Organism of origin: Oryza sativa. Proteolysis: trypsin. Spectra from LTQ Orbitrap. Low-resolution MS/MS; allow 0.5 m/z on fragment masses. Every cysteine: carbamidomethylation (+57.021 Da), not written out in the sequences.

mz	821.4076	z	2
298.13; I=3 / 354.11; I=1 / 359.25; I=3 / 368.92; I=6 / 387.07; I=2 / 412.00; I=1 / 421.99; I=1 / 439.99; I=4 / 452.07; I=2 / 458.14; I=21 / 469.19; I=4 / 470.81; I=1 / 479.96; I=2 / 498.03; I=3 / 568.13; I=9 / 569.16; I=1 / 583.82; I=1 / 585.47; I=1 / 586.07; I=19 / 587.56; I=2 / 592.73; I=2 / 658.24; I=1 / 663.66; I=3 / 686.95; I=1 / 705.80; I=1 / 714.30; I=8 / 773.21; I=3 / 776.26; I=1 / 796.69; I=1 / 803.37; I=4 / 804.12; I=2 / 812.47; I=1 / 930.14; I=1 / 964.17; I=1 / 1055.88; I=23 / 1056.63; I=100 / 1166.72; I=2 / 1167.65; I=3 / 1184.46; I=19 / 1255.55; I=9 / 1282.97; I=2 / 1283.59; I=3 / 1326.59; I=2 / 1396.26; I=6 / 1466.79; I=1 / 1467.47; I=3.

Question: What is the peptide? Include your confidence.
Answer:
- DVTAAQPEGDADLLAR (99%)

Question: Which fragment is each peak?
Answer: 1056.63: y10+, 458.14: b5+, 1184.46: y11+, 586.07: b6+, 568.13: b6-H2O+, 1255.55: y12+, 714.30: y14++, 368.92: b4-H2O+, 439.99: b5-H2O+, 1283.59: b13+, 663.66: y13++, 1167.65: y11-NH3+, 298.13: b3-H2O+, 773.21: y7+, 1467.47: b15+, 592.73: y11++

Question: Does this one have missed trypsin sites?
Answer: None.